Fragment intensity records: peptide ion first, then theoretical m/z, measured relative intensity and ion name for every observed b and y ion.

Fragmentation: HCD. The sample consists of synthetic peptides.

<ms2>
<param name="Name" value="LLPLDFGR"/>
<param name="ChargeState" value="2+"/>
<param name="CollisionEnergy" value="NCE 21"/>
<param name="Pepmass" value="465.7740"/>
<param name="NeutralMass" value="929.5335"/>
<mz_values>227.175 324.228 379.209 409.232 494.236 607.320 817.457</mz_values>
<intensity_values>8 8 5 100 9 16 9</intensity_values>
<assignment>"b2" "b3" "y3" "y7++" "y4" "y5" "y7"</assignment>
</ms2>

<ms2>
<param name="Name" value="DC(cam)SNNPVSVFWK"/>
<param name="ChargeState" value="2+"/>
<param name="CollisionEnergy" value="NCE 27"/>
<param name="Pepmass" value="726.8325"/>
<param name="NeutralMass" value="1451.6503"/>
<mz_values>147.113 276.065 333.192 363.097 431.745 477.140 480.261 488.766 579.329 589.304 591.183 666.361 669.319 688.236 765.429 787.304 862.482 874.336 973.404 976.525 1090.568 1120.473 1177.600 1306.552</mz_values>
<intensity_values>19 43 29 7 3 6 54 1 15 1 21 41 2 2 8 5 100 2 2 24 16 2 38 1</intensity_values>
<assignment>"y1" "b2" "y2" "b3" "y7++" "b4" "y3" "y8++" "y4" "y10++" "b5" "y5" "y11++" "b6" "y6" "b7" "y7" "b8" "b9" "y8" "y9" "b10" "y10" "b11"</assignment>
</ms2>

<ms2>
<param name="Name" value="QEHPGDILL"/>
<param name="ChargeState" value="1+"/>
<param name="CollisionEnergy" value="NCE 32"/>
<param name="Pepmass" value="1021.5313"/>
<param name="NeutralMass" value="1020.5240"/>
<mz_values>258.108 395.167 549.242 627.371 664.269 764.430 777.353 890.437</mz_values>
<intensity_values>12 73 7 100 24 32 25 16</intensity_values>
<assignment>"b2" "b3" "b5" "y6" "b6" "y7" "b7" "b8"</assignment>
</ms2>

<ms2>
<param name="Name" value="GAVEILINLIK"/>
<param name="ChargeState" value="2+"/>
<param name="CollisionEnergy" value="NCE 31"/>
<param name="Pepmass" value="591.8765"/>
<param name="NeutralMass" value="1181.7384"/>
<mz_values>129.066 147.113 228.134 260.197 357.177 373.281 470.261 487.324 583.345 600.408 713.492 826.576 955.619</mz_values>
<intensity_values>11 39 49 33 35 20 20 27 21 61 100 77 80</intensity_values>
<assignment>"b2" "y1" "b3" "y2" "b4" "y3" "b5" "y4" "b6" "y5" "y6" "y7" "y8"</assignment>
</ms2>

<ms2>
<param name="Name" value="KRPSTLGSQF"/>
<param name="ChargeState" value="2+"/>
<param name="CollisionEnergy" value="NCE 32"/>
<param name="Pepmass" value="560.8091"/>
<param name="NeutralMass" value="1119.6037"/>
<mz_values>166.086 285.203 294.145 342.214 370.724 381.177 414.240 478.270 551.282 570.336 683.420 740.441 827.473 836.415 955.532 992.516</mz_values>
<intensity_values>65 49 24 7 14 4 40 57 7 17 73 100 82 20 54 9</intensity_values>
<assignment>"y1" "b2" "y2" "b6++" "b7++" "y3" "b8++" "b9++" "y5" "b5" "b6" "b7" "b8" "y8" "b9" "y9"</assignment>
</ms2>

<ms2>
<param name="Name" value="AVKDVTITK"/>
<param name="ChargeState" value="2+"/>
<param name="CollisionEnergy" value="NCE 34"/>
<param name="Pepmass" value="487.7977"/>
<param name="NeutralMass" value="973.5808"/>
<mz_values>147.113 171.113 248.160 361.245 402.745 414.235 452.279 462.292 513.303 561.361 614.351 676.388 727.435 804.483</mz_values>
<intensity_values>47 27 55 15 71 15 13 22 9 29 14 93 6 100</intensity_values>
<assignment>"y1" "b2" "y2" "y3" "y7++" "b4" "y8++" "y4" "b5" "y5" "b6" "y6" "b7" "y7"</assignment>
</ms2>

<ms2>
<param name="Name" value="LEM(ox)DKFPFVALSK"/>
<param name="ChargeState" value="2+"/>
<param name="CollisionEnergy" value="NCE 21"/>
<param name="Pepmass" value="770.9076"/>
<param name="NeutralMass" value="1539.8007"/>
<mz_values>147.113 234.145 243.134 347.229 390.169 418.266 505.196 517.334 562.278 597.797 633.291 649.844 654.339 697.855 714.366 761.456 780.360 908.524 1024.481 1036.619 1123.549 1151.646 1194.586 1298.681 1307.670</mz_values>
<intensity_values>16 40 8 19 15 18 30 8 5 15 31 100 10 15 29 59 42 57 10 21 15 17 15 5 26</intensity_values>
<assignment>"y1" "y2" "b2" "y3" "b3" "y4" "b4" "y5" "b9++" "b10++" "b5" "y11++" "b11++" "b12++" "y12++" "y7" "b6" "y8" "b8" "y9" "b9" "y10" "b10" "y11" "b11"</assignment>
</ms2>

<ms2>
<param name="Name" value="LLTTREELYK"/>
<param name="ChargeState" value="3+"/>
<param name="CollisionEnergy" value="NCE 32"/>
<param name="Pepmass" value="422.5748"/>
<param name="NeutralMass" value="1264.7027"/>
<mz_values>147.113 227.175 310.176 423.260 469.751 520.275 552.303 576.817 681.345 837.446 843.457 938.494 956.541 1039.542</mz_values>
<intensity_values>52 12 31 8 8 100 2 48 2 1 29 4 1 3</intensity_values>
<assignment>"y1" "b2" "y2" "y3" "y7++" "y8++" "y4" "y9++" "y5" "y6" "b7" "y7" "b8" "y8"</assignment>
</ms2>

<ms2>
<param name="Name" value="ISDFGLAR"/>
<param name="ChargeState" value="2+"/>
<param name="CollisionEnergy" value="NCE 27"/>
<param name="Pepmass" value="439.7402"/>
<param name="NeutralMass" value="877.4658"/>
<mz_values>175.119 201.123 246.156 282.169 316.150 339.682 359.240 383.198 416.262 463.219 520.240 563.330 678.357 765.389</mz_values>
<intensity_values>4 21 3 1 8 1 3 1 26 1 1 40 68 100</intensity_values>
<assignment>"y1" "b2" "y2" "y5++" "b3" "y6++" "y3" "y7++" "y4" "b4" "b5" "y5" "y6" "y7"</assignment>
</ms2>

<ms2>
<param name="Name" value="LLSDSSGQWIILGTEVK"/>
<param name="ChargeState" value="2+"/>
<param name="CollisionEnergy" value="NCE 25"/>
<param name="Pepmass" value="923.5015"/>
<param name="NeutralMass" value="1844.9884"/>
<mz_values>147.113 227.175 246.181 314.207 375.224 429.234 476.271 516.266 533.293 646.377 709.388 759.461 788.378 810.417 866.959 872.545 974.458 1058.625 1087.542 1186.683 1200.626 1243.704 1313.710 1330.737 1417.769 1532.796 1619.828</mz_values>
<intensity_values>15 46 15 15 11 19 14 9 100 82 7 97 16 26 13 52 29 77 35 25 19 57 13 47 48 30 65</intensity_values>
<assignment>"y1" "b2" "y2" "b3" "y3" "b4" "y4" "b5" "y5" "y6" "y13++" "y7" "b8" "y15++" "y16++" "y8" "b9" "y9" "b10" "y10" "b11" "y11" "b12" "y12" "y13" "y14" "y15"</assignment>
</ms2>

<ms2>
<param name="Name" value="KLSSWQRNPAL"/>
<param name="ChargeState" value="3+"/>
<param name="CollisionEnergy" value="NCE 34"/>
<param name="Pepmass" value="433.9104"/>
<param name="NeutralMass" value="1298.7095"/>
<mz_values>132.102 203.139 242.186 285.672 300.192 301.668 329.218 414.235 416.250 443.748 486.257 500.770 549.296 570.336 584.815 586.315 698.394 730.388 1000.532</mz_values>
<intensity_values>45 2 5 1 2 2 2 1 2 7 1 100 3 2 8 1 1 1 1</intensity_values>
<assignment>"y1" "y2" "b2" "y5++" "y3" "b5++" "b3" "y4" "b4" "b7++" "y8++" "b8++" "b9++" "y5" "b10++" "y10++" "y6" "b6" "b8"</assignment>
</ms2>